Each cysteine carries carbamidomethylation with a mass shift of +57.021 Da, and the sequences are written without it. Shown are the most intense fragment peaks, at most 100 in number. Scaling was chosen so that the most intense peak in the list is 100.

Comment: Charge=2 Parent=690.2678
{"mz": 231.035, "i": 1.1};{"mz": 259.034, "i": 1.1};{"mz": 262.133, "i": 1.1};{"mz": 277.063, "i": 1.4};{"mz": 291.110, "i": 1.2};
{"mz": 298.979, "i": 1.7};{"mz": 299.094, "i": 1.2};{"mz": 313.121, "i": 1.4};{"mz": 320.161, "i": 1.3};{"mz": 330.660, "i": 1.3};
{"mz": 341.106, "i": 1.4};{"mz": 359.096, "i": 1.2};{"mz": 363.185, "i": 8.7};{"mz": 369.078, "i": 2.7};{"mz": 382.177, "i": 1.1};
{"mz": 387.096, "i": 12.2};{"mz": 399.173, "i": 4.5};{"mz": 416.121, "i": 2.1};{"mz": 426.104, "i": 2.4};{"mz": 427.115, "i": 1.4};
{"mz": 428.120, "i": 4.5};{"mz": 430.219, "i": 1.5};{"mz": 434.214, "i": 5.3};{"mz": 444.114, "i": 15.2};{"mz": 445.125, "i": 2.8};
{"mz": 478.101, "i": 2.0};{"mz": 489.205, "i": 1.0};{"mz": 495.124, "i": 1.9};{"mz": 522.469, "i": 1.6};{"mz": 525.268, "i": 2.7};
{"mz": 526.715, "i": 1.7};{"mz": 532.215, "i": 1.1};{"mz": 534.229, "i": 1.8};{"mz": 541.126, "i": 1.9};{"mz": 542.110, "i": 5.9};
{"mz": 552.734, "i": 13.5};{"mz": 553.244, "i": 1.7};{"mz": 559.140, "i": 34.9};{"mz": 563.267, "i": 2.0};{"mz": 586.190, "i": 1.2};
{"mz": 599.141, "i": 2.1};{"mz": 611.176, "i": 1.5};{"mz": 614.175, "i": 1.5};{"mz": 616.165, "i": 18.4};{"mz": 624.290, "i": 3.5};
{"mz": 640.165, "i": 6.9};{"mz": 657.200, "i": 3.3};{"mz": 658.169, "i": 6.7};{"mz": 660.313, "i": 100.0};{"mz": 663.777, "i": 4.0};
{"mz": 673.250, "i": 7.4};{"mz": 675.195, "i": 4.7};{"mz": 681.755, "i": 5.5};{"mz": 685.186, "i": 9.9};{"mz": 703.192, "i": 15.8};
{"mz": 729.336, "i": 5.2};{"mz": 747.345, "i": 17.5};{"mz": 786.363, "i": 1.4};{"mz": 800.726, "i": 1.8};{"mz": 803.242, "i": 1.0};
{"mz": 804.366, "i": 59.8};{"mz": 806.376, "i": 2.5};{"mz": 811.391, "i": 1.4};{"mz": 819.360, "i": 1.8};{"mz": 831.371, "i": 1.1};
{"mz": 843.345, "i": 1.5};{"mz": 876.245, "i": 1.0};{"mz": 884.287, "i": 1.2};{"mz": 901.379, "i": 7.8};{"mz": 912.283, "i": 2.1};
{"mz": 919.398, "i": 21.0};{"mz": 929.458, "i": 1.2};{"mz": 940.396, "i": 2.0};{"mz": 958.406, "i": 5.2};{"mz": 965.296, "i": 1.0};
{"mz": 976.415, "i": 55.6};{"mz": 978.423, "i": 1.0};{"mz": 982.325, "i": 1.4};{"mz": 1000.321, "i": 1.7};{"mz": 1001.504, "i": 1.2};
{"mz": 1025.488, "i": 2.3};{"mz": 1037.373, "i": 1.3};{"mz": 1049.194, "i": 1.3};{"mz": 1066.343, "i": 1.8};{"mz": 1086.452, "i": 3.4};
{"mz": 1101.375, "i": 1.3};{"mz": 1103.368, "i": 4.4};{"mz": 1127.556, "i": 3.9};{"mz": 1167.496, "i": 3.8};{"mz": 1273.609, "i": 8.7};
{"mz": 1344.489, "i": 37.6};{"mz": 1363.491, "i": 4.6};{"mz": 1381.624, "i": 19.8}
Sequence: CDQGDGSPEATDK - 99%
Share of listed intensity explained: 65%; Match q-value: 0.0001; Species: Periconia digitata; Neutral mass: 1378.521 Da
Assignments:
262.13 → y2 +DK
363.19 → y3 +T
434.21 → y4 +A
563.27 → y5 +E
660.31 → y6 +P
330.66 → y6^2
747.35 → y7 +S
804.37 → y8 +G
919.40 → y9 +D
976.42 → y10 +G
552.73 → y11^2 +Q
729.34 → y7-18
786.36 → y8-18
901.38 → y9-18
958.41 → y10-18
1086.45 → y11-18
387.10 → b3-17
444.11 → b4-17
559.14 → b5-17
616.17 → b6-17
703.19 → b7-17
1000.32 → b10-17
1101.38 → b11-17
681.76 → precursor-17^2

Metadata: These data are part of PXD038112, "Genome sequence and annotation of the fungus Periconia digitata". Organism of origin: Periconia digitata. Sample conditions: strain: Y3 (CNCM I-4278); material: mycelium. Enzyme: trypsin. Spectra from timsTOF Pro.